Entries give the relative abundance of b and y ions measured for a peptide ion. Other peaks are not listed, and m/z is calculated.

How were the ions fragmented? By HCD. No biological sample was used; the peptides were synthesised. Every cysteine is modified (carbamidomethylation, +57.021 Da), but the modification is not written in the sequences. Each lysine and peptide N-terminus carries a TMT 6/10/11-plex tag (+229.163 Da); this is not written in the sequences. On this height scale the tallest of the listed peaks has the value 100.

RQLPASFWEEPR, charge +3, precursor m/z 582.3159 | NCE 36
175.12 / 18.0 [y1]; 193.64 / 3.0 [b1(2+)]; 257.67 / 11.0 [b2(2+)]; 272.17 / 100.0 [y2]; 314.21 / 6.0 [b3(2+)]; 362.74 / 9.0 [b4(2+)]; 386.27 / 5.0 [b1]; 398.26 / 10.0 [b5(2+)];
401.21 / 9.0 [y3]; 441.77 / 15.0 [b6(2+)]; 514.33 / 2.0 [b2]; 515.31 / 17.0 [b7(2+)]; 530.26 / 17.0 [y4]; 559.77 / 1.0 [y9(2+)]; 608.35 / 16.0 [b8(2+)]; 627.41 / 5.0 [b3];
672.87 / 39.0 [b9(2+)]; 716.34 / 26.0 [y5]; 737.39 / 41.0 [b10(2+)]; 785.91 / 2.0 [b11(2+)]; 863.40 / 11.0 [y6]; 882.54 / 8.0 [b6]; 950.44 / 16.0 [y7]; 1021.47 / 8.0 [y8];
1029.60 / 12.0 [b7]; 1118.53 / 12.0 [y9]; 1215.68 / 3.0 [b8]; 1231.61 / 2.0 [y10]; 1344.73 / 2.0 [b9]

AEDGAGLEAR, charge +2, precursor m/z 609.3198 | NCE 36
175.12 / 40.0 [y1]; 246.16 / 97.0 [y2]; 301.21 / 18.0 [b1]; 375.20 / 2.0 [y3]; 430.25 / 14.0 [b2]; 488.28 / 1.0 [y4]; 545.28 / 72.0 [b3]; 602.30 / 8.0 [b4];
616.34 / 2.0 [y6]; 673.36 / 100.0 [y7]; 730.36 / 59.0 [b6]; 788.39 / 17.0 [y8]; 843.44 / 37.0 [b7]; 917.43 / 16.0 [y9]; 972.48 / 65.0 [b8]; 1043.52 / 18.0 [b9]

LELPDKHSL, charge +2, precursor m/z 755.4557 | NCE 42
110.07 / 12.0 [imm H]; 343.25 / 38.0 [b1]; 356.19 / 9.0 [y3]; 463.27 / 2.0 [y6(2+)]; 472.30 / 100.0 [b2]; 577.86 / 5.0 [b6(2+)]; 585.38 / 33.0 [b3]; 646.39 / 5.0 [b7(2+)];
689.91 / 2.0 [b8(2+)]; 713.45 / 30.0 [y4]; 797.46 / 27.0 [b5]; 828.48 / 2.0 [y5]; 925.53 / 29.0 [y6]; 1038.61 / 5.0 [y7]; 1167.66 / 4.0 [y8]

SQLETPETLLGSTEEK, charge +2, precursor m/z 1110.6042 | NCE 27
317.20 / 11.0 [b1]; 376.28 / 29.0 [y1]; 445.26 / 19.0 [b2]; 505.32 / 18.0 [y2]; 558.34 / 25.0 [b3]; 634.36 / 9.0 [y3]; 687.39 / 63.0 [b4]; 735.41 / 9.0 [y4];
767.41 / 3.0 [y12(2+)]; 788.44 / 100.0 [b5]; 822.44 / 11.0 [y5]; 879.46 / 36.0 [y6]; 952.51 / 3.0 [y15(2+)]; 992.55 / 17.0 [y7]; 1014.53 / 13.0 [b7]; 1105.63 / 10.0 [y8];
1115.58 / 8.0 [b8]; 1206.68 / 10.0 [y9]; 1228.66 / 9.0 [b9]; 1341.75 / 15.0 [b10]; 1398.77 / 3.0 [b11]; 1432.77 / 37.0 [y11]; 1533.82 / 12.0 [y12]; 1586.85 / 3.0 [b13];
1662.86 / 3.0 [y13]; 1844.93 / 3.0 [b15]

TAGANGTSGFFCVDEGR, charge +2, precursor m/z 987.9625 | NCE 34
175.12 / 14.0 [y1]; 232.14 / 37.0 [y2]; 331.22 / 33.0 [b1]; 361.18 / 100.0 [y3]; 402.26 / 26.0 [b2]; 459.28 / 20.0 [b3]; 476.21 / 11.0 [y4]; 530.31 / 22.0 [b4];
575.28 / 6.0 [y5]; 644.36 / 17.0 [b5]; 701.38 / 8.0 [b6]; 735.31 / 8.0 [y6]; 802.43 / 12.0 [b7]; 882.38 / 7.0 [y7]; 889.46 / 9.0 [b8]; 946.48 / 10.0 [b9];
1029.45 / 3.0 [y8]; 1086.47 / 7.0 [y9]; 1093.55 / 16.0 [b10]; 1173.50 / 11.0 [y10]; 1240.62 / 8.0 [b11]; 1274.55 / 4.0 [y11]; 1331.57 / 8.0 [y12]; 1400.65 / 5.0 [b12];
1445.61 / 7.0 [y13]; 1499.72 / 2.0 [b13]; 1516.65 / 2.0 [y14]; 1573.67 / 7.0 [y15]; 1614.74 / 8.0 [b14]; 1644.71 / 5.0 [y16]; 1743.78 / 1.0 [b15]; 1800.81 / 1.0 [b16]

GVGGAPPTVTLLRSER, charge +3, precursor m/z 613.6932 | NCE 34
175.12 / 33.0 [y1]; 287.19 / 10.0 [b1]; 304.16 / 2.0 [y2]; 330.69 / 2.0 [y5(2+)]; 386.26 / 7.0 [b2]; 391.19 / 7.0 [y3]; 437.76 / 3.0 [y7(2+)]; 443.28 / 5.0 [b3];
487.29 / 2.0 [y8(2+)]; 500.30 / 30.0 [b4]; 547.29 / 1.0 [y4]; 571.34 / 100.0 [b5]; 586.34 / 5.0 [y10(2+)]; 634.87 / 26.0 [y11(2+)]; 660.38 / 2.0 [y5]; 668.39 / 3.0 [b6];
670.39 / 3.0 [y12(2+)]; 698.90 / 3.0 [y13(2+)]; 724.94 / 3.0 [b13(2+)]; 727.41 / 14.0 [y14(2+)]; 768.46 / 1.0 [b14(2+)]; 773.46 / 2.0 [y6]; 776.94 / 5.0 [y15(2+)]; 832.98 / 16.0 [b15(2+)];
866.49 / 7.0 [b8]; 874.51 / 5.0 [y7]; 965.56 / 2.0 [b9]; 973.58 / 2.0 [y8]; 1066.61 / 3.0 [b10]; 1074.63 / 2.0 [y9]; 1171.68 / 5.0 [y10]; 1268.73 / 4.0 [y11]

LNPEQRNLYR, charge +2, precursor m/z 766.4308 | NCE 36
175.12 / 100.0 [y1]; 338.18 / 9.6 [y2]; 343.25 / 57.5 [b1]; 425.24 / 8.5 [y6(2+)]; 451.27 / 7.4 [y3]; 457.30 / 77.6 [b2]; 484.28 / 7.4 [b6(2+)]; 538.29 / 14.9 [y8(2+)];
541.30 / 11.7 [b7(2+)]; 554.35 / 5.3 [b3]; 565.31 / 16.0 [y4]; 595.31 / 6.4 [y9(2+)]; 597.84 / 10.6 [b8(2+)]; 679.37 / 29.8 [b9(2+)]; 683.39 / 44.7 [b4]; 811.45 / 10.6 [b5];
849.47 / 22.3 [y6]; 967.55 / 6.4 [b6]; 1075.56 / 27.7 [y8]; 1081.60 / 7.4 [b7]; 1189.61 / 13.8 [y9]; 1194.68 / 8.5 [b8]; 1357.74 / 51.1 [b9]

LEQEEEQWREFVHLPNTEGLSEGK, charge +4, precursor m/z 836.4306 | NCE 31
325.19 / 3.0 [y4(2+)]; 343.25 / 4.0 [b1]; 376.28 / 13.0 [y1]; 410.24 / 1.0 [y6(2+)]; 433.30 / 43.0 [y2]; 472.30 / 3.0 [b2]; 562.34 / 32.0 [y3]; 600.36 / 2.0 [b3];
630.84 / 59.0 [y10(2+)]; 649.37 / 89.0 [y4]; 657.33 / 23.0 [b13(3+)]; 687.38 / 11.0 [y11(2+)]; 695.02 / 9.0 [b14(3+)]; 727.37 / 3.0 [b15(3+)]; 729.36 / 5.0 [b9(2+)]; 755.91 / 3.0 [y12(2+)];
762.46 / 14.0 [y5]; 765.38 / 13.0 [b16(3+)]; 799.07 / 4.0 [b17(3+)]; 819.48 / 50.0 [y6]; 829.09 / 2.0 [y19(3+)]; 842.08 / 23.0 [b18(3+)]; 858.44 / 6.0 [b5]; 861.09 / 29.0 [b19(3+)];
867.42 / 13.0 [b11(2+)]; 898.78 / 22.0 [b20(3+)]; 916.95 / 56.0 [b12(2+)]; 927.79 / 7.0 [b21(3+)]; 948.52 / 19.0 [y7]; 970.81 / 6.0 [b22(3+)]; 985.48 / 97.0 [b13(2+)]; 987.48 / 6.0 [b6];
1021.55 / 3.0 [y16(2+)]; 1042.03 / 100.0 [b14(2+)]; 1049.57 / 14.0 [y8]; 1147.57 / 5.0 [b16(2+)]; 1163.61 / 7.0 [y9]; 1260.66 / 25.0 [y10]

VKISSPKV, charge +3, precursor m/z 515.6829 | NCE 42
118.09 / 1.0 [y1]; 286.70 / 8.0 [y3(2+)]; 329.24 / 76.0 [b1]; 343.75 / 100.0 [b2(2+)]; 400.29 / 39.0 [b3(2+)]; 443.81 / 52.0 [b4(2+)]; 475.34 / 17.0 [y2]; 487.33 / 47.0 [b5(2+)];
535.85 / 2.0 [b6(2+)]; 572.40 / 91.0 [y3]; 608.91 / 43.0 [y7(2+)]; 659.43 / 37.0 [y4]; 686.50 / 16.0 [b2]; 714.48 / 2.0 [b7(2+)]; 746.46 / 47.0 [y5]; 799.58 / 8.0 [b3];
859.55 / 19.0 [y6]; 886.61 / 10.0 [b4]; 973.64 / 11.0 [b5]

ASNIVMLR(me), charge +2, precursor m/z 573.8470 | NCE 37
189.13 / 100.0 [y1]; 301.21 / 22.0 [b1]; 302.22 / 6.0 [y2]; 388.24 / 9.0 [b2]; 433.26 / 5.0 [y3]; 502.28 / 43.0 [b3]; 532.33 / 9.0 [y4]; 615.37 / 75.0 [b4];
645.41 / 5.0 [y5]; 714.43 / 72.0 [b5]; 759.45 / 7.0 [y6]; 845.48 / 49.0 [b6]; 846.49 / 46.0 [y7]; 958.56 / 13.0 [b7]

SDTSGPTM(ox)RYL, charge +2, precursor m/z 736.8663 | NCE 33
295.17 / 16.0 [y2]; 317.20 / 17.0 [b1]; 432.23 / 100.0 [b2]; 451.27 / 7.0 [y3]; 470.73 / 5.0 [y8(2+)]; 533.28 / 14.0 [b3]; 589.79 / 27.0 [b9(2+)]; 620.31 / 20.0 [b4];
671.32 / 10.0 [b10(2+)]; 677.33 / 29.0 [b5]; 774.38 / 2.0 [b6]; 796.40 / 2.0 [y6]; 853.42 / 3.0 [y7]; 875.43 / 12.0 [b7]; 940.46 / 3.0 [y8]; 1022.47 / 2.0 [b8];
1041.50 / 11.0 [y9]; 1156.53 / 1.0 [y10]

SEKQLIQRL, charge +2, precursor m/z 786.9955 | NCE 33
288.20 / 9.0 [y2]; 317.20 / 11.0 [b1]; 416.26 / 9.0 [y3]; 446.24 / 16.0 [b2]; 522.83 / 22.0 [b5(2+)]; 529.35 / 8.0 [y4]; 564.38 / 46.0 [y7(2+)]; 579.37 / 22.0 [b6(2+)];
642.43 / 8.0 [y5]; 643.40 / 21.0 [b7(2+)]; 721.45 / 100.0 [b8(2+)]; 770.49 / 16.0 [y6]; 931.56 / 12.0 [b4]; 1044.65 / 13.0 [b5]; 1127.75 / 17.0 [y7]; 1157.73 / 14.0 [b6];
1285.79 / 10.0 [b7]

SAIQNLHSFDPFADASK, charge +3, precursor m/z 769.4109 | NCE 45
317.20 / 25.0 [b1]; 376.28 / 19.0 [y1]; 388.24 / 79.0 [b2]; 463.31 / 18.0 [y2]; 497.29 / 2.0 [b7(2+)]; 501.32 / 77.0 [b3]; 534.34 / 30.0 [y3]; 540.80 / 2.0 [b8(2+)];
629.38 / 81.0 [b4]; 649.37 / 11.0 [y4]; 720.41 / 11.0 [y5]; 743.42 / 100.0 [b5]; 856.51 / 24.0 [b6]; 867.48 / 5.0 [y6]; 964.53 / 11.0 [y7]

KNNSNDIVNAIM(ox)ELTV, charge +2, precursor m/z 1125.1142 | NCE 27
587.43 / 3.2 [b1]; 608.30 / 6.5 [y5]; 672.39 / 6.5 [b8(2+)]; 729.41 / 16.1 [b9(2+)]; 764.93 / 35.5 [b10(2+)]; 821.47 / 48.4 [b11(2+)]; 894.99 / 32.3 [b12(2+)]; 959.51 / 100.0 [b13(2+)];
1016.05 / 87.1 [b14(2+)]; 1066.57 / 51.6 [b15(2+)]; 1131.62 / 12.9 [b6]; 1244.70 / 9.7 [b7]; 1343.77 / 16.1 [b8]; 1457.81 / 3.2 [b9]; 1528.85 / 3.2 [b10]; 1641.93 / 6.5 [b11]